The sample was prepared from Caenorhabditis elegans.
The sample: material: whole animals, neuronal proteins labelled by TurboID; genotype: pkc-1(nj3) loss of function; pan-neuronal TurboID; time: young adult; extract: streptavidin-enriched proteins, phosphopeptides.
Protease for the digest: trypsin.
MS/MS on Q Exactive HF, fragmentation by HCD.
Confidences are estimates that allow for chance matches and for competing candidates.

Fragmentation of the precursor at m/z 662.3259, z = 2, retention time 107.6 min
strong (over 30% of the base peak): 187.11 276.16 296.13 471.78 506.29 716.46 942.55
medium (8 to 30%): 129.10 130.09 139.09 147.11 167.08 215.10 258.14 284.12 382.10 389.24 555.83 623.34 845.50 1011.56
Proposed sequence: DVS(+79.97)PETLLIEK [high]
PTMs: phosphorylation on S3 | Formula: C55H95N12O23P | Precursor error: +0.1 ppm | Explained intensity: 86% | Cleavages seen: 7 of 10 | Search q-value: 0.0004 | Taxon: Caenorhabditis elegans
Annotation:
ion	m/z
a2	187.11
y9-H3PO4++	506.29
y6	716.46
y8	942.55
y2	276.16
y8++	471.78
y2-H2O	258.14
y1	147.11
b3-H3PO4	284.12
y7	845.50
y1-H2O	129.10
y3	389.24
b3	382.10
y9-H3PO4	1011.56
y1-NH3	130.09
b2	215.10
y10-H3PO4++	555.83